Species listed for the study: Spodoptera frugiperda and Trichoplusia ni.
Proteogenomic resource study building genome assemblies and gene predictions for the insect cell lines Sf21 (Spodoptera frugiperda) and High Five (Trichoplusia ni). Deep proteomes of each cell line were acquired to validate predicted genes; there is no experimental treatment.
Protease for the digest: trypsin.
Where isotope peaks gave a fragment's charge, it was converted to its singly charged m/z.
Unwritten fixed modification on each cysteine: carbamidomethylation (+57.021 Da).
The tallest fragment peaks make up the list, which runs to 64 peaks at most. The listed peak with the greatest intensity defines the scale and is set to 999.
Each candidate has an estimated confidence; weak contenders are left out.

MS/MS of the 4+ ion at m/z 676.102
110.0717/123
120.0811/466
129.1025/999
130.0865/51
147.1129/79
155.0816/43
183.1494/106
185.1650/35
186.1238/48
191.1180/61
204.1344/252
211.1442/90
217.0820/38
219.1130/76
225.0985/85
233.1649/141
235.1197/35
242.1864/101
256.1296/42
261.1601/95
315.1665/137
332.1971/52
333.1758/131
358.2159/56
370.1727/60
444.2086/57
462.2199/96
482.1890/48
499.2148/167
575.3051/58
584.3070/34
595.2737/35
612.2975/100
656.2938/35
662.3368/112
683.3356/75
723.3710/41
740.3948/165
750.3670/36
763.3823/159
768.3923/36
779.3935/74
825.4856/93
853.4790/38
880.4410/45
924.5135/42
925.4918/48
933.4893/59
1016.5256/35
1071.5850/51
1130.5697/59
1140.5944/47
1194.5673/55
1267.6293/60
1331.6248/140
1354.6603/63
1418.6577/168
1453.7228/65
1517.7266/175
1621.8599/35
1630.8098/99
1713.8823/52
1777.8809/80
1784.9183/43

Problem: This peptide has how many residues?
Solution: Length: 25 residues.

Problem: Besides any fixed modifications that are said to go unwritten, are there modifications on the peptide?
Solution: Yes, record oxidation on M16.

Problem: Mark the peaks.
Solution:
110.07	imm H
120.08	imm F
129.10	y1-H2O
130.09	y1-NH3
147.11	y1
155.08	internal PG
186.12	y2-H2O
191.12	internal AF-CO
204.13	y2
219.11	internal AF
225.10	internal SH
233.16	internal FI-CO
242.19	b2
256.13	internal PGT
261.16	internal FI
315.17	y3-H2O
332.20	internal LAF
333.18	y3
370.17	internal PGTN
444.21	y4-H2O
462.22	y4
499.21	internal PGTNE
575.31	y5
612.30	internal PGTNEL
662.34	y6
723.37	b7-NH3
740.39	b7
750.37	y14-H2O 2+
763.38	y7
825.49	a8
853.48	b8
880.44	y16-H2O 2+
924.51	b9
933.49	y9
1016.53	y10-CH4SO
1071.59	b10
1130.57	y11-CH4SO
1194.57	y11
1267.63	y12-CH4SO
1331.62	y12
1354.66	y13-CH4SO
1418.66	y13
1453.72	y14-CH4SO
1517.73	y14
1621.86	b15
1630.81	y15
1713.88	y16-CH4SO
1777.88	y16
1784.92	y17-CH4SO

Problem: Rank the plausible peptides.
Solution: IKPGTNELAFIVSHNM[Oxidation]GLTSLEEGK [99%]

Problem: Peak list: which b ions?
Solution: b2, b7, b8, b9, b10 and b15.